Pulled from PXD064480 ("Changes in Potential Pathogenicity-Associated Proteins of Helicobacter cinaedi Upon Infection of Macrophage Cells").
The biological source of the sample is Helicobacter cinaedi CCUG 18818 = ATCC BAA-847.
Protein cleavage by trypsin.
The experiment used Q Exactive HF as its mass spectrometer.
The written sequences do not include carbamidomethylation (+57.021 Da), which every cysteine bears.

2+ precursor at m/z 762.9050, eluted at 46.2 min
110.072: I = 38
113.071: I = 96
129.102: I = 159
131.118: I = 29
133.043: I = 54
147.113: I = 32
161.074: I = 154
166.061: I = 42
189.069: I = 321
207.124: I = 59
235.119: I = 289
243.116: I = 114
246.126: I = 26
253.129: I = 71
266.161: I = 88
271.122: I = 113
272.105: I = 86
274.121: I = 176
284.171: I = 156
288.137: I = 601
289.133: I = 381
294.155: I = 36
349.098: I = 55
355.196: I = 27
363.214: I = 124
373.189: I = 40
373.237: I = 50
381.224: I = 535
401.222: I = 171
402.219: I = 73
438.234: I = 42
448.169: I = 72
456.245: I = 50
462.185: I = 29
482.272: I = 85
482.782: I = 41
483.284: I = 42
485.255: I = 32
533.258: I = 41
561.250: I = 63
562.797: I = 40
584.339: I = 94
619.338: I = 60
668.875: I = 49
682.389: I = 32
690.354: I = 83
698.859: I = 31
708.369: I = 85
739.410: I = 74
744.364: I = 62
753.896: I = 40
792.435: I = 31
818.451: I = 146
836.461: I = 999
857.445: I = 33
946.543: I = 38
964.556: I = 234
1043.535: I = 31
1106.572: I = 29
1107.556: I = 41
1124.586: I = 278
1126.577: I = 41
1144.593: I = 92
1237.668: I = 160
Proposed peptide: GMVLCKPGSITPHK
Posterior probability: 99%
Molecular formula: C66H113N19O18S2
Precursor mass error: +0.1 ppm
Matched intensity: 83%
From protein: Elongation factor Tu (tuf, A0AAI8QHM7)
Residues: 295-308
Observed mass: 1523.795 Da
Residues the ladder does not order: G1-M2, S9-I10
Interpreted peaks:
110.072,immonium H
129.102,y1-H2O+
133.043,immonium C(cam)
147.113,y1+
161.074,a2+
189.069,b2+
207.124,int PH-CO
235.119,int PH
246.126,int LC-CO
266.161,y2-H2O+
274.121,int LC
284.171,y2+
288.137,b3+
289.133,int CK
355.196,int PGSI
363.214,y3-H2O+
373.189,int VLC
381.224,y3+
401.222,b4+
402.219,int LCK
456.245,int PGSIT
482.272,y4+
482.782,y9++
483.284,y9++ isotope
533.258,a5+
561.250,b5+
562.797,y10++
619.338,y11++
668.875,y12++
682.389,y6+
739.410,y7+
753.896,precursor-H2O++
818.451,y8-H2O+
836.461,y8+
946.543,y9-H2O+
964.556,y9+
1043.535,b10+
1106.572,y10-H2O+
1107.556,y10-NH3+
1124.586,y10+
1126.577,b11-H2O+
1144.593,b11+
1237.668,y11+